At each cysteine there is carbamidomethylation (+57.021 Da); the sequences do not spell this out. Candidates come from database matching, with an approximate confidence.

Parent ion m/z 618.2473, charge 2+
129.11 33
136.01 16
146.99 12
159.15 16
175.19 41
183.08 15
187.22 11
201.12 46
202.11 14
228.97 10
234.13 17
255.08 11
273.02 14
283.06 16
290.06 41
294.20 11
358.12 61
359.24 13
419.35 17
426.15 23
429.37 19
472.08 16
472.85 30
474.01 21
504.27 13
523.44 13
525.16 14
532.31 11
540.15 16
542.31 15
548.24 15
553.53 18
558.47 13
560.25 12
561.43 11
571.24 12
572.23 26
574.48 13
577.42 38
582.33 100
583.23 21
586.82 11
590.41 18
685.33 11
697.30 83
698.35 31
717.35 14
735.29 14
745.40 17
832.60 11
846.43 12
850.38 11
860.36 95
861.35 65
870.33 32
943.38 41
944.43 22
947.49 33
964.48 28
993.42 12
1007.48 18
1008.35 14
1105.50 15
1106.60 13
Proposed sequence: EVM(+15.99)YDYEDR (99%)
Molecular formula: C52H74N12O21S; Theoretical neutral mass: 1234.4812 Da; Mass error: -0.9 ppm; Matched intensity: 45%; Order taken from the database: E1-V2
Ions assigned:
136.01	imm. Y
175.19	y1
201.12	a2
290.06	y2
358.12	b3-H2O
359.24	b3-H2O iso1
419.35	y3
504.27	y7^2
582.33	y4
583.23	y4 iso1
697.30	y5
698.35	y5 iso1
860.36	y6
861.35	y6 iso1
1007.48	y7
1008.35	y7 iso1

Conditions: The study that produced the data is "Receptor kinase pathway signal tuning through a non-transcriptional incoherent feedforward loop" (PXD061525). Derived from Arabidopsis thaliana. Experimental condition: treatment: CLE45 peptide; material: roots; dose: 20 nM; time: 3 h treatment; extract: anti-GFP immunoprecipitate, gel lane 15-250 kDa. Digestion of the proteins employed trypsin. These spectra were measured on Orbitrap Fusion. Fragments were measured at unit resolution, so match them within 0.5 m/z.